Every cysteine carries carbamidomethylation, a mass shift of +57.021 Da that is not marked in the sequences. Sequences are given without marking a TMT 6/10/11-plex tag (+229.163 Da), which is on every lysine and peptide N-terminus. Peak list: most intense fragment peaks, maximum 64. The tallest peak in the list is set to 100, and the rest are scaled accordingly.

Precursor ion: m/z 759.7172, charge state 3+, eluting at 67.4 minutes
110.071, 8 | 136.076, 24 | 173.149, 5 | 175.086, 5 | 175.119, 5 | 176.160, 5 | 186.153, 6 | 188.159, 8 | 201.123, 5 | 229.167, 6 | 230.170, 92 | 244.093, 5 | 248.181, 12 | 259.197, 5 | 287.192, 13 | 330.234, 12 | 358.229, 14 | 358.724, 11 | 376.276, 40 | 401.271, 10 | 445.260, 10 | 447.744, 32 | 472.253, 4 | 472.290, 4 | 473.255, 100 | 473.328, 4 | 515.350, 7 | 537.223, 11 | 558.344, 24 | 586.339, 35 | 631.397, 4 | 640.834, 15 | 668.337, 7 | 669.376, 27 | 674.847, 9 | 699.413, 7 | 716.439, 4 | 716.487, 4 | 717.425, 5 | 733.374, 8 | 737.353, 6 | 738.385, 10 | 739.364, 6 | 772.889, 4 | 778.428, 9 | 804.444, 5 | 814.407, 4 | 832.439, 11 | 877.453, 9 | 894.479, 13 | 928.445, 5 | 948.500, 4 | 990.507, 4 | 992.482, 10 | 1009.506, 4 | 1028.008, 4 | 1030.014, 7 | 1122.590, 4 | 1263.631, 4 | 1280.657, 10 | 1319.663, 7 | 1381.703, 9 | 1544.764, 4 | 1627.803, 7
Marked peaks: 136.076 Y immonium, 230.170 tag ion, 259.197 a1, 287.192 b1, 330.234 a2, 358.229 b2, 376.276 y1, 445.260 a3, 447.744 y4++, 473.255 b3, 515.350 y2-NH3, 558.344 a4, 586.339 b4, 640.834 y8++, 669.376 b5-CH4SO, 716.439 y3-H2O, 717.425 y3-NH3, 733.374 b5, 738.385 prec-CH4SO+++, 772.889 y10++, 832.439 b6-CH4SO, 877.453 y4-NH3, 894.479 y4, 990.507 b8-CH4SO, 992.482 y5-NH3, 1009.506 y5, 1122.590 y6, 1263.631 y8-NH3, 1280.657 y8, 1319.663 b11-CH4SO, 1381.703 y9, 1544.764 y10, 1627.803 y11-CH4SO
Rank 1: GADIM[Oxidation]YTGTLDCW[Oxidation]RK
Confidence in the match: 0.75
Lower-ranked matches: something unlisted, probability 0.25

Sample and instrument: Species sampled: Mus musculus. The sample: strain: C57BL/6J background; material: hippocampus; time: postnatal day 20; extract: total proteome (phospho-enrichment flow-through), high-pH reversed-phase fraction; tmt mix: 5 control and 5 Ndr1/2 double knockout hippocampi; fraction: high-pH fraction 4. Digestion protease: trypsin. Instrument: Orbitrap Eclipse, HCD.